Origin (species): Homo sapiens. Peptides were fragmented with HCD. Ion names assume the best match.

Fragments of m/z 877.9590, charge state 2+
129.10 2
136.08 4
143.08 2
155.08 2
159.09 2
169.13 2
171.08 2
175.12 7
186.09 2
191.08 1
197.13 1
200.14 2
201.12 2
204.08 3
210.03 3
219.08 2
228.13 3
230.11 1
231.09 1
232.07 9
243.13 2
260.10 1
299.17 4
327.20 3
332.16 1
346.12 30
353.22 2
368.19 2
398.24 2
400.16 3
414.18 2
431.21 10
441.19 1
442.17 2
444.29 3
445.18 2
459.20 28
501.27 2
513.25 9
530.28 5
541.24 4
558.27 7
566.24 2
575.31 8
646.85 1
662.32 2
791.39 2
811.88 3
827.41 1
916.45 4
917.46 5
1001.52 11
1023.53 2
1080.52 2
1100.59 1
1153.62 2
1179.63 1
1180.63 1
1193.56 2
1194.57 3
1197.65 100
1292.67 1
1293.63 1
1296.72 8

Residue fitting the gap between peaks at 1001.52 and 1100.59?
Taking the difference yields 99.07, in agreement with valine (V), residue mass 99.07.

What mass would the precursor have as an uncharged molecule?
1753.903 Da, from (m/z − 1.00728) × 2.

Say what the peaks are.
175.12 -> y1, 575.31 -> y5, 791.39 -> y7, 1001.52 -> y9, 501.27 -> y9 2+, 1100.59 -> y10, 1197.65 -> y11, 1296.72 -> y12, 232.07 -> b2, 346.12 -> b3, 459.20 -> b4, 558.27 -> b5, 1179.63 -> y11-H2O, 1180.63 -> y11-NH3, 441.19 -> b4-H2O, 442.17 -> b4-NH3, 541.24 -> b5-NH3, 204.08 -> a2, 431.21 -> a4, 530.28 -> a5, 169.13 -> internal-VP-CO, 186.09 -> internal-AN, 197.13 -> internal-VP, 200.14 -> internal-NL-CO, 228.13 -> internal-NL, 299.17 -> internal-ANL, 327.20 -> internal-NLV, 398.24 -> internal-ANLV

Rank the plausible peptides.
C(cam)ANLVPVPITN(deam)ATLDR
Certainty: very high, 99%